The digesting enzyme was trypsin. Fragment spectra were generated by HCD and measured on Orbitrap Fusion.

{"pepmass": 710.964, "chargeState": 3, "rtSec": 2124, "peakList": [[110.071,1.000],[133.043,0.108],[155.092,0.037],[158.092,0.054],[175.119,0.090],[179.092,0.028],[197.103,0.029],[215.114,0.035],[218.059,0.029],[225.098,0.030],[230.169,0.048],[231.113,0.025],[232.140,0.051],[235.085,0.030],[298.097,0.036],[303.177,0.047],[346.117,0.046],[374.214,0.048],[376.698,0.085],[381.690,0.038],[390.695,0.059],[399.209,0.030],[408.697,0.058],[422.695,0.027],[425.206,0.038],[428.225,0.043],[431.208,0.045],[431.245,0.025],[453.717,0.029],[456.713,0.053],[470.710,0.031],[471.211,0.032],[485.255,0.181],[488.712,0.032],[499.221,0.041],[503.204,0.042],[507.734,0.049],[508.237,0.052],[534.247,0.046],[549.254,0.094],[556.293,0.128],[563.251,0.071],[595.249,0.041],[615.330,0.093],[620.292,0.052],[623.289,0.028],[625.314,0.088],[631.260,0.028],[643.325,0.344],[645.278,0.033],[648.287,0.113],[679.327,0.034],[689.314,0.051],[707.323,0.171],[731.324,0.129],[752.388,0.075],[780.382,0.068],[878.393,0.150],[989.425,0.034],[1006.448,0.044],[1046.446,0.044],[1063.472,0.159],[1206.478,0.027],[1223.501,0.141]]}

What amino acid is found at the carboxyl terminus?
R (arginine).

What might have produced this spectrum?
[TMT6plex]-M[Oxidation]GDASHC[Carbamidomethyl]GQFM[Oxidation]NC[Carbamidomethyl]AAGR (99%)

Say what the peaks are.
* 110.071 = H immonium
* 133.043 = C(cam) immonium
* 158.092 = y1-NH3
* 175.119 = y1
* 215.114 = y2-NH3
* 230.169 = cleaved tag
* 232.140 = y2
* 303.177 = y3
* 346.117 = int. C[Carbamidomethyl]GQ
* 374.214 = y4
* 422.695 = b6++
* 485.255 = b3-CH4SO
* 534.247 = y5
* 549.254 = b3
* 556.293 = b4-CH4SO
* 595.249 = b9++
* 620.292 = b4
* 631.260 = y6-NH3
* 643.325 = b5-CH4SO
* 648.287 = y6
* 679.327 = a5
* 689.314 = b5-H2O
* 707.323 = b5
* 731.324 = y7-CH4SO
* 780.382 = b6-CH4SO
* 878.393 = y8-CH4SO
* 1006.448 = y9-CH4SO
* 1063.472 = y10-CH4SO
* 1223.501 = y11-CH4SO

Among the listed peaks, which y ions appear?
y1, y2, y3, y4, y5 and y6.

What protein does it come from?
Isoform A of Protein obstructor-E (obst-E, Q9VMM6-2), residues 103 to 119.

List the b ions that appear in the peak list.
b3, b4, b5, b6 and b9.